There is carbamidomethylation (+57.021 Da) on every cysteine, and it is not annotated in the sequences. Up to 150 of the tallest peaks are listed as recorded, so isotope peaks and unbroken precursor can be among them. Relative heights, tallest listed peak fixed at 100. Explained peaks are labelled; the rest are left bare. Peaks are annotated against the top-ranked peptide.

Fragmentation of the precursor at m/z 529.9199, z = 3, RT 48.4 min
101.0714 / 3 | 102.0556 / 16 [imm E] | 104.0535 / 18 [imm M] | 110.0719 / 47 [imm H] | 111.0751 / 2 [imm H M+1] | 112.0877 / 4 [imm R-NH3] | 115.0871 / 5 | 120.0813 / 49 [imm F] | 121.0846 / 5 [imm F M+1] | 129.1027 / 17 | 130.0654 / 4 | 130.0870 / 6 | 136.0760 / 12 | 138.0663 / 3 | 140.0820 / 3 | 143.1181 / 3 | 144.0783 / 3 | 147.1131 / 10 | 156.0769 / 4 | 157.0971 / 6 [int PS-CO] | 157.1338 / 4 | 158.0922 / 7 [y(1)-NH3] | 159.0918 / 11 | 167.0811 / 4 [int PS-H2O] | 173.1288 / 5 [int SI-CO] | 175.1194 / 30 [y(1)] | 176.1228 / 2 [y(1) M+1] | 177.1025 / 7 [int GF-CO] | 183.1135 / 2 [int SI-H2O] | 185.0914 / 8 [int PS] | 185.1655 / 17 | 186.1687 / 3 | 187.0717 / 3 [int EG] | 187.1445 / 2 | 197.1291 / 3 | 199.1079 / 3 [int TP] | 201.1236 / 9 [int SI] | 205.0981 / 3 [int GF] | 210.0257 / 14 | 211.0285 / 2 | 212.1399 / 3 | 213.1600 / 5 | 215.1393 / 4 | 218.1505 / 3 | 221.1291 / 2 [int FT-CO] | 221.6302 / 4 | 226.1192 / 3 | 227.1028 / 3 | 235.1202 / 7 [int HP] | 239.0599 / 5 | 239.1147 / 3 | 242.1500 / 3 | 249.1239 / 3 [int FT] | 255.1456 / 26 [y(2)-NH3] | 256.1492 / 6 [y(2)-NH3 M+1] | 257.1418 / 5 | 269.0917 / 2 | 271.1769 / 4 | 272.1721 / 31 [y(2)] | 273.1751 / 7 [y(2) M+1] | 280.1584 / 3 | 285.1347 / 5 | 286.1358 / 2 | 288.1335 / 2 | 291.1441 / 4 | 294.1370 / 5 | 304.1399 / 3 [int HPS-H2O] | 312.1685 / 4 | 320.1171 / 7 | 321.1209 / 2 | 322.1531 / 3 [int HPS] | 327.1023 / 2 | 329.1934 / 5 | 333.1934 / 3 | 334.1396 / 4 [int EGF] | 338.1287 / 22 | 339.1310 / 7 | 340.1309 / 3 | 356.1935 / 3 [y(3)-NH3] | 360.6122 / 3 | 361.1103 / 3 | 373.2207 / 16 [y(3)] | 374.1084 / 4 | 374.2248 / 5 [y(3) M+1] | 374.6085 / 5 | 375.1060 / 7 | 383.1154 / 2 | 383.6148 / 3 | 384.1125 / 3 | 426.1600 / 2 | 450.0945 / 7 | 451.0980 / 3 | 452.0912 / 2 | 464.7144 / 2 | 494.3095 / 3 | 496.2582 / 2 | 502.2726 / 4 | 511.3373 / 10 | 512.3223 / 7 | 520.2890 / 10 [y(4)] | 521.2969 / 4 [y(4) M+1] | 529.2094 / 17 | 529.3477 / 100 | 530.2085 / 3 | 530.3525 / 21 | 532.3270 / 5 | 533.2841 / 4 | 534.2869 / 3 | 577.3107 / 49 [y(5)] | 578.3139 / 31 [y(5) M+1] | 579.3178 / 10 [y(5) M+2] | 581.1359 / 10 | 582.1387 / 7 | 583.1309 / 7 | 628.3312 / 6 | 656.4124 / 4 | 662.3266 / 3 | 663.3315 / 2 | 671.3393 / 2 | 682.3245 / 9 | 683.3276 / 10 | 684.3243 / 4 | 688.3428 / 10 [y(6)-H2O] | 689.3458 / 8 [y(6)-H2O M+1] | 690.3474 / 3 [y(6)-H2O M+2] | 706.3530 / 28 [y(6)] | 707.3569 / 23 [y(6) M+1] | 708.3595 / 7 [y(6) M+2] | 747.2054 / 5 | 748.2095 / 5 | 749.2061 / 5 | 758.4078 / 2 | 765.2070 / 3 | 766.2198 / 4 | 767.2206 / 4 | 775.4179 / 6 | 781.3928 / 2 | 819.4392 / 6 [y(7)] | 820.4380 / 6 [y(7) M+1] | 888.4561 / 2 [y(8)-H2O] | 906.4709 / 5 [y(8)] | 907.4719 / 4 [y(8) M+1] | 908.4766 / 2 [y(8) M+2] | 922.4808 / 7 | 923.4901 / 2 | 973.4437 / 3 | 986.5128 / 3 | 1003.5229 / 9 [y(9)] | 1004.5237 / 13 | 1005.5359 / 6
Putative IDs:
1. RMCHPSIEGFTPR: high, 99%
Modified residues: only the fixed ones
Monoisotopic mass: 1586.7446 Da
Mass error: -4.2 ppm
Matched intensity: 48%
Cleavages seen: 9 of 12
Protein: Carbamoyl-phosphate synthase [ammonia], mitochondrial (CPS1, P31327)
Order not fixed by the main ion series: R1-H4

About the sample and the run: The material is from Homo sapiens. The data were collected using HCD fragmentation.